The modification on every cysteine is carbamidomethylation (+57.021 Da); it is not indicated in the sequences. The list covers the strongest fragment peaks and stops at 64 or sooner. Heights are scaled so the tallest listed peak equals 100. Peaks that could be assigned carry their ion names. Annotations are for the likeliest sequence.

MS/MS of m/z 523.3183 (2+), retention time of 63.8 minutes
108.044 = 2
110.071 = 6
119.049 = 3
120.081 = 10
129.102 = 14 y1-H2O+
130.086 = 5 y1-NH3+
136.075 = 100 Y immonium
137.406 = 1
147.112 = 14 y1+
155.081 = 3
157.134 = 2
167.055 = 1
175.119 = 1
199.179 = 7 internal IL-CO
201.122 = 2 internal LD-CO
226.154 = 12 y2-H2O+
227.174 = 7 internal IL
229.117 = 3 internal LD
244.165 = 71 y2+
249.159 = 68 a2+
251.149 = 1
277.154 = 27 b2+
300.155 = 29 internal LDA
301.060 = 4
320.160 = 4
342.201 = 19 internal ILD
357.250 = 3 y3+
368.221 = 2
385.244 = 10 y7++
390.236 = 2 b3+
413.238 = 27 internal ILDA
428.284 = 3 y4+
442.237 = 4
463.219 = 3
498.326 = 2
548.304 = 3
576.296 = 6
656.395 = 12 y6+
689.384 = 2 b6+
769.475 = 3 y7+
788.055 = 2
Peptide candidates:
* IYILDAIPK: 99%
Formula: C51H84N10O13; Precursor mass error: +0.1 ppm; Share of listed intensity explained: 88%; Bond coverage: 6 of 8; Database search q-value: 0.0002; From protein: AMP-dependent synthetase/ligase domain-containing protein (HMPREF9195_00713, A0AA87NSS9); Location: 433-441

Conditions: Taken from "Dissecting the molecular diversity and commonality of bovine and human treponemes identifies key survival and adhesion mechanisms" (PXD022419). The sample: material: cell pellet. Proteolysis was carried out with trypsin. The instrument used was Q Exactive.